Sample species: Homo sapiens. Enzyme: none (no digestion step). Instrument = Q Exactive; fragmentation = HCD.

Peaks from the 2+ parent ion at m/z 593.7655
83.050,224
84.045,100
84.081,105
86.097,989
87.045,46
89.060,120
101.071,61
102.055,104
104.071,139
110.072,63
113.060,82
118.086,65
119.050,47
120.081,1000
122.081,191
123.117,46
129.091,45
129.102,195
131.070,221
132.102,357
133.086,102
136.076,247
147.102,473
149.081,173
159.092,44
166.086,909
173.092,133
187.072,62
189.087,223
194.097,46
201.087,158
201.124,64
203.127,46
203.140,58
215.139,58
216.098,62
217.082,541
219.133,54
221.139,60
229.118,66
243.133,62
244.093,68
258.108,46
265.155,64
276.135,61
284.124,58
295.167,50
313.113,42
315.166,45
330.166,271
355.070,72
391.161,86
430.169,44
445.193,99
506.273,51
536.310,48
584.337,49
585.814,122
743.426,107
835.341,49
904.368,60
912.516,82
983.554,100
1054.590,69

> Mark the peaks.
| m/z | ion |
|---|---|
| 166.086 | y1 +F |
| 265.155 | y2 +V |
| 217.082 | b2 +SE |
| 330.166 | b3 +L |
| 445.193 | b4 +D |
| 835.341 | b7 +FQD |
| 904.368 | b8-18 |
| 189.087 | a2 |
| 201.124 | int. LD-28 |
| 215.139 | int. EL-28 |
| 216.098 | int. QD-28 |
| 229.118 | int. LD |
| 243.133 | int. EL |
| 244.093 | int. QD |
| 276.135 | int. FQ |
| 391.161 | int. DFQ |
| 84.045 | Imm-E-18 |
| 86.097 | Imm-L/I |
| 101.071 | Imm-Q |
| 102.055 | Imm-E |
| 120.081 | Imm-F |

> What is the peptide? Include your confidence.
SELDFQDSVF
Est. probability: 99%
Next best: none close